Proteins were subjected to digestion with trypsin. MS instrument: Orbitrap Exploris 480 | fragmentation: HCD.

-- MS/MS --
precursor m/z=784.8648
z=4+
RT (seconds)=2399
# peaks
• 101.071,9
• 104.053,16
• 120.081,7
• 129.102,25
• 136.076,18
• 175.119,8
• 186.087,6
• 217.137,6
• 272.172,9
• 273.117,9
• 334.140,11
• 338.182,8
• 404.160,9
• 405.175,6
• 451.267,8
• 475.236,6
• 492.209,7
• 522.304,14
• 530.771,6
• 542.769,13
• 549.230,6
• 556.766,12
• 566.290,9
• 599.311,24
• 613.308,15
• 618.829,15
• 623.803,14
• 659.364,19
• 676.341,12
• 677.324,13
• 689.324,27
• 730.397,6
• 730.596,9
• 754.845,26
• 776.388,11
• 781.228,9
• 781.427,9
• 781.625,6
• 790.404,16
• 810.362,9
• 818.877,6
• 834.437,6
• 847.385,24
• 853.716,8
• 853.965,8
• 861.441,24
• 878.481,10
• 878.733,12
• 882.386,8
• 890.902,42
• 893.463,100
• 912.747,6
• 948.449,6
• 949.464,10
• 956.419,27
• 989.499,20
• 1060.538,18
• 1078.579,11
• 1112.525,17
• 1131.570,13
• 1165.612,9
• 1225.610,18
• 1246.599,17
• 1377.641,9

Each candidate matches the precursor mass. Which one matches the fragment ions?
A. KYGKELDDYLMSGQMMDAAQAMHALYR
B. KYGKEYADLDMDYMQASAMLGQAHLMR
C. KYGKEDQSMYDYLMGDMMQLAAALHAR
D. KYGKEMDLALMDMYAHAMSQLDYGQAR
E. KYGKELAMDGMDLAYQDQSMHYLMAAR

A
For the b and y ions, the match counts are 28 for A, 1 for B, 2 for C, 1 for D and 2 for E.

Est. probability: 99%
Explained peaks: 101.071 = Q immonium, 104.053 = M immonium, 136.076 = Y immonium, 175.119 = y1+, 186.087 = int. GQ, 273.117 = int. SGQ, 338.182 = y2+, 404.160 = int. MSGQ, 451.267 = y3+, 475.236 = b8++, 522.304 = y4+, 530.771 = y9++, 556.766 = b9++, 566.290 = y10++, 613.308 = b10++, 623.803 = y11++, 659.364 = y5+, 689.324 = y12++, 754.845 = y13++, 790.404 = y6+, 810.362 = y14-NH3++, 818.877 = y14++, 834.437 = b7+, 847.385 = y15++, 861.441 = y7+, 882.386 = y16-NH3++, 890.902 = y16++, 949.464 = b8+, 956.419 = y17++, 989.499 = y8+, 1060.538 = y9+, 1112.525 = b9+, 1131.570 = y10+, 1225.610 = b10+, 1246.599 = y11+, 1377.641 = y12+